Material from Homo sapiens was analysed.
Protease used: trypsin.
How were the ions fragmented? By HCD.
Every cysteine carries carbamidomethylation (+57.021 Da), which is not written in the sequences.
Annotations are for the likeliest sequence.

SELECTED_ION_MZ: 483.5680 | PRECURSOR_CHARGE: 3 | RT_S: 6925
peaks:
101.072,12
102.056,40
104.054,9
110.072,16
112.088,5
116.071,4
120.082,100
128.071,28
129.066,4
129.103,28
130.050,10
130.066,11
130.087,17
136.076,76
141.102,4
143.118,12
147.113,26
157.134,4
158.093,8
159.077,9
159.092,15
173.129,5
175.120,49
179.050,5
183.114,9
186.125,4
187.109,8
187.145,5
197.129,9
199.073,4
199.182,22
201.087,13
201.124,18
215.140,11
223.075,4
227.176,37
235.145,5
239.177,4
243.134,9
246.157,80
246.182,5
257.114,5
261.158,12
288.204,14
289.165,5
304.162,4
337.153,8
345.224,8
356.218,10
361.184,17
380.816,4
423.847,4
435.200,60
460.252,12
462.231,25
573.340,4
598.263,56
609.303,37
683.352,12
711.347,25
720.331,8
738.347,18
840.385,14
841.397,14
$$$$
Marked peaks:
ion	m/z
y1 +R	175.120
y2 +A	246.157
y3 +D	361.184
y4 +T	462.231
y5 +F	609.303
y6 +E	738.347
b3 +RYD	435.200
b4 +Y	598.263
b5 +L	711.347
b6 +E	840.385
y1-17	158.093
y6-18	720.331
a5	683.352
internal LE-28	215.140
internal LE	243.134
Imm-E	102.056
Imm-R-17	112.088
Imm-F	120.082
Imm-Y	136.076
Top hit: RYDYLEFTDAR (0.99)
PTMs: none | Chemical formula: C65H93N17O21 | Theoretical neutral mass: 1447.6732 Da | Precursor mass error: +6.2 ppm | Matched intensity: 58% | Bonds covered: 8 of 10 | From protein: Zinc finger ZZ-type and EF-hand domain-containing protein 1 (ZZEF1, O43149) | Species: Homo sapiens | Order not fixed by the main ion series: R1-D3